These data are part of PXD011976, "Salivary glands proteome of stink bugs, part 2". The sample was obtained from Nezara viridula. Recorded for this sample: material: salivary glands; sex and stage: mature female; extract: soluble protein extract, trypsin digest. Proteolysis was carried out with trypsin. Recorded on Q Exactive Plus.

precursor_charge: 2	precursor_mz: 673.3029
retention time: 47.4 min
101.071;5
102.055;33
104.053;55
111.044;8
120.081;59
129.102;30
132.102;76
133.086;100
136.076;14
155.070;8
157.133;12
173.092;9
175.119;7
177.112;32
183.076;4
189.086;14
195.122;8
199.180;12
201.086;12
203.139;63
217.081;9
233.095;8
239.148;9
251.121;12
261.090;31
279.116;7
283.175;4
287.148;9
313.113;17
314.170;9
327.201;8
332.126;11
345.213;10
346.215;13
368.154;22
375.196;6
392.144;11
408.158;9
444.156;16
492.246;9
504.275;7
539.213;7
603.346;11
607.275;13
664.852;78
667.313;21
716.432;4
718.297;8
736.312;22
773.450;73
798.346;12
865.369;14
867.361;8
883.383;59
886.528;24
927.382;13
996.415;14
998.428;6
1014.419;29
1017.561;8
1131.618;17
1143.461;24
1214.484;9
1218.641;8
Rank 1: SEKFDEFMEAL
Assignment confidence: 99%
Other possibilities: nothing close
Theoretical neutral mass: 1344.5908 Da
Source protein: Fatty acid-binding protein, muscle (NEZAVI_LOCUS14213, A0A9P0MVU7)
Location: 16-26
Taxon: Nezara viridula
Observed mass: 1344.591 Da
Peptide ends: one end was not made by the enzyme
Order not shown by the fragments: S1-E2, K3-F4
Peak labels:
| m/z | ion |
|---|---|
| 102.055 | imm(E) |
| 104.053 | imm(M) |
| 120.081 | imm(F) |
| 132.102 | y1+ |
| 189.086 | a2+ |
| 203.139 | y2+ |
| 217.081 | b2+ |
| 314.170 | y3-H2O+ |
| 332.126 | MEA internal |
| 392.144 | FDE internal |
| 408.158 | EFM internal |
| 492.246 | b4+ |
| 539.213 | FDEF internal |
| 607.275 | b5+ |
| 718.297 | b6-H2O+ |
| 736.312 | b6+ |
| 865.369 | b7-H2O+ |
| 883.383 | b7+ |
| 996.415 | b8-H2O+ |
| 1014.419 | b8+ |
| 1143.461 | b9+ |